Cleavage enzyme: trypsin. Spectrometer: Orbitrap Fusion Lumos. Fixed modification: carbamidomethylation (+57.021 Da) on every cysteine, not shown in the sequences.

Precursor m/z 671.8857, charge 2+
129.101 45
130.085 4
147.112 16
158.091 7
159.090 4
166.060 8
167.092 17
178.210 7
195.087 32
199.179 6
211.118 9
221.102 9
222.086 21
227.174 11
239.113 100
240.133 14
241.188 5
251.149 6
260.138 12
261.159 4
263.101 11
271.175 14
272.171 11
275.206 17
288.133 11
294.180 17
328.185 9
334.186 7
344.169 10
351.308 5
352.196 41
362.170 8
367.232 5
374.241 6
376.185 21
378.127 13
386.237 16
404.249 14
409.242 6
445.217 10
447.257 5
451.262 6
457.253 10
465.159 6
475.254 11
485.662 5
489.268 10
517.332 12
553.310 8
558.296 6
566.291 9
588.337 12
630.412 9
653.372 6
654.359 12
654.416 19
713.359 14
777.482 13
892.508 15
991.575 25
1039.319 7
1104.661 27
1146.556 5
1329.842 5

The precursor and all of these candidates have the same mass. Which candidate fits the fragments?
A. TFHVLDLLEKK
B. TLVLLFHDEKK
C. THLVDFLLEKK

Choice C (THLVDFLLEKK).

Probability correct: 99%
Fragment assignments: 129.101 = y1-H2O+, 130.085 = y1-NH3+, 147.112 = y1+, 199.179 = internal LL-CO, 211.118 = a2+, 221.102 = b2-H2O+, 227.174 = internal LL, 239.113 = b2+, 251.149 = internal HL, 261.159 = internal FL, 263.101 = internal DF, 275.206 = y2+, 328.185 = internal LVD, 334.186 = b3-H2O+, 352.196 = b3+, 362.170 = internal VDF, 374.241 = internal FLL, 376.185 = internal DFL, 386.237 = y3-H2O+, 404.249 = y3+, 451.262 = b4+, 475.254 = internal LVDF, 489.268 = internal DFLL, 517.332 = y4+, 566.291 = b5+, 630.412 = y5+, 713.359 = b6+, 777.482 = y6+, 892.508 = y7+, 991.575 = y8+, 1104.661 = y9+